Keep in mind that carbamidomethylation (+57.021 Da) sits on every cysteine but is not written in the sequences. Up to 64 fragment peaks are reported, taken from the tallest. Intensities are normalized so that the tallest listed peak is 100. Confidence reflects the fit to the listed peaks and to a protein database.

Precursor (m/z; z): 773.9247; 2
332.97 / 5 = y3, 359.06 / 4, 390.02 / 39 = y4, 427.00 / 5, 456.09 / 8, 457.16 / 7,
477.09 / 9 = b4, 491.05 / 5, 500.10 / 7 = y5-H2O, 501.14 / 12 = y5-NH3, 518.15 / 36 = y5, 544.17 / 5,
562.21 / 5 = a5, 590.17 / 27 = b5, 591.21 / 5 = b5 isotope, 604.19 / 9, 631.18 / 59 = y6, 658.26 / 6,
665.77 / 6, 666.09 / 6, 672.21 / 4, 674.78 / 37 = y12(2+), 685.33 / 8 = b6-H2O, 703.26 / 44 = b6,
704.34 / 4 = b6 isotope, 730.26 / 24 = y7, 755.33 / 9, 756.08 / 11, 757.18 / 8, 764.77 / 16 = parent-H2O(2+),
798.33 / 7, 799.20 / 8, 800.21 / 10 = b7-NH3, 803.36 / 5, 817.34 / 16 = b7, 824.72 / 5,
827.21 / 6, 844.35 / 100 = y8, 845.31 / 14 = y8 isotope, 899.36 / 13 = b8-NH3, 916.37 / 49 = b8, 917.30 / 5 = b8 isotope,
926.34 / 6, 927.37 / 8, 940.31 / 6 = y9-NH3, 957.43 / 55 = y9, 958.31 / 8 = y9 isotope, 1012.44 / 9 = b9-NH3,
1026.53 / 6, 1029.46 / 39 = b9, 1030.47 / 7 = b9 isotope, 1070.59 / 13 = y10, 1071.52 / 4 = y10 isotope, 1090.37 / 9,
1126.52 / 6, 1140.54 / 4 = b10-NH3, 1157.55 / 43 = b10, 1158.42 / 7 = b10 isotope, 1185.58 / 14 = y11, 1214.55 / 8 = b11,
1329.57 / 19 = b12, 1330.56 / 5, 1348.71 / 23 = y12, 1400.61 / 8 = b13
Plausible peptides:
  VVYDLINVIQGDAK - confident
Molecular formula: C70H115N17O22; Monoisotopic mass: 1545.8403 Da; Precursor mass error: -3.5 ppm; Backbone bonds with an ion: 12 of 13; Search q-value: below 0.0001; Observed mass: 1545.835 Da; Order not fixed by the main ion series: none

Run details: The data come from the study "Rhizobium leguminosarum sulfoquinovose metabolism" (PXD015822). The biological material was derived from Rhizobium cf. leguminosarum. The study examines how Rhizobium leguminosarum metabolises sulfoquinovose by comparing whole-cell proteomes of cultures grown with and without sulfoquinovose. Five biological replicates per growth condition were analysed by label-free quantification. Proteolytic enzyme: trypsin. Spectra from LTQ Orbitrap Elite, fragmentation method CID. Expect fragment mass errors of up to 0.5 m/z.